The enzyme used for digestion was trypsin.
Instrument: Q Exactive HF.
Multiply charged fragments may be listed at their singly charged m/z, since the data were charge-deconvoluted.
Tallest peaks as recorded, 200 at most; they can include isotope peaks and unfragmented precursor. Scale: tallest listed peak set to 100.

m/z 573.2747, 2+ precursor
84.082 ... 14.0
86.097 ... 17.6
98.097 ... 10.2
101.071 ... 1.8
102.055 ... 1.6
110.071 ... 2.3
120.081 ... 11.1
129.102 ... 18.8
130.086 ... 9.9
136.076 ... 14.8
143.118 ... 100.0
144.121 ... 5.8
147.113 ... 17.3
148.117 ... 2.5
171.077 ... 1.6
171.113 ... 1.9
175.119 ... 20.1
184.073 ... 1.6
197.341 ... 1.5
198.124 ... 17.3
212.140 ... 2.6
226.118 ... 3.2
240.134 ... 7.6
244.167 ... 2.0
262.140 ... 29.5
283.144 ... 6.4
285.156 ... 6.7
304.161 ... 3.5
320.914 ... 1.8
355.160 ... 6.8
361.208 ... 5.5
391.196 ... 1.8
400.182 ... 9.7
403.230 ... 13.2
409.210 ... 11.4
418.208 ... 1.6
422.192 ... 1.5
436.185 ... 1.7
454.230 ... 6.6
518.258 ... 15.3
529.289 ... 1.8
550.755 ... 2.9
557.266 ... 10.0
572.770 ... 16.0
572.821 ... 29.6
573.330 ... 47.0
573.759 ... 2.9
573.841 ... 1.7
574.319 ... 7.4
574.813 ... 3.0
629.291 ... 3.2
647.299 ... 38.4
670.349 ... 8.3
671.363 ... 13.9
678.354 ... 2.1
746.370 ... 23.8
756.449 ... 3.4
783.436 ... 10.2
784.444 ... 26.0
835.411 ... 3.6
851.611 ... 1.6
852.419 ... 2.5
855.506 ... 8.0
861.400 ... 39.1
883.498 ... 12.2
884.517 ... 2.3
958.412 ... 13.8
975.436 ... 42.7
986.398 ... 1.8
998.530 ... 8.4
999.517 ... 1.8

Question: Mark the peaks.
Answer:
imm(L/I) 86.097
imm(E) 102.055
a(1) 143.118
a(1) isotope 144.121
b(1) 171.113
y(1) 175.119
b(2) 285.156
y(2) 304.161
b(3) 400.182
y(3) 403.230
y(7)-H2O^2 422.192
y(4) 518.258
y(5)-H2O 629.291
y(5) 647.299
y(6) 746.370
y(7) 861.400
y(8)-NH3 958.412
y(8) 975.436

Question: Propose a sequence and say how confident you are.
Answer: (cam)-LNDVEDVER (confidence 0.85)